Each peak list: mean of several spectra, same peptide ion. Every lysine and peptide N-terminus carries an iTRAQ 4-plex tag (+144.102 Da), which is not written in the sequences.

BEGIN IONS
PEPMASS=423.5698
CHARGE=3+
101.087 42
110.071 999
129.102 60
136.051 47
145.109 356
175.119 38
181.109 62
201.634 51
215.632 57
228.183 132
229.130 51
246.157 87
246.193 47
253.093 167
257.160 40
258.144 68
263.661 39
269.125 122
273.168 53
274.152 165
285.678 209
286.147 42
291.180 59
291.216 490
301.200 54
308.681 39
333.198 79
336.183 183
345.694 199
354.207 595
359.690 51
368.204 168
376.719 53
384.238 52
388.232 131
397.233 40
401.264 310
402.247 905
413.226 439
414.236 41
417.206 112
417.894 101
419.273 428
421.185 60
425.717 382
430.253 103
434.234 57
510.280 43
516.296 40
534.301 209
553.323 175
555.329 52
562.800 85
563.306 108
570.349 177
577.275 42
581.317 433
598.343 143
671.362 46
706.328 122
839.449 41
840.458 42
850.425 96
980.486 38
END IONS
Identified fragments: [(291.216, "y1"), (419.273, "y2"), (534.301, "y3"), (671.362, "y4"), (336.183, "y4^2+"), (839.449, "y6"), (274.152, "b1"), (430.253, "b2"), (215.632, "b2^2+"), (598.343, "b4"), (368.204, "b5^2+"), (850.425, "b6"), (425.717, "b6^2+"), (401.264, "y2-H2O"), (516.296, "y3-H2O"), (413.226, "b2-NH3"), (510.280, "b3-NH3"), (581.317, "b4-NH3"), (359.690, "b5-NH3^2+"), (417.206, "b6-NH3^2+"), (246.157, "a1"), (570.349, "a4"), (417.894, "parent-NH3^3+"), (253.093, "int. HD"), (421.185, "int. PAHD"), (110.071, "imm. H"), (145.109, "whole tag"), (414.236, "b2-NH3 iso1"), (840.458, "y6 iso1")]
Ranking: {"ERPAHDQK": "99%"}
Modifications: only the fixed ones
Elemental formula: C48[13C]6H89N17[15N]2O16
Theoretical neutral mass: 1267.6877 Da
Share of listed intensity explained: 60%
Bond coverage: 6 of 7

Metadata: Sampled organism(s): Arabidopsis thaliana. Fragmentation mode: HCD.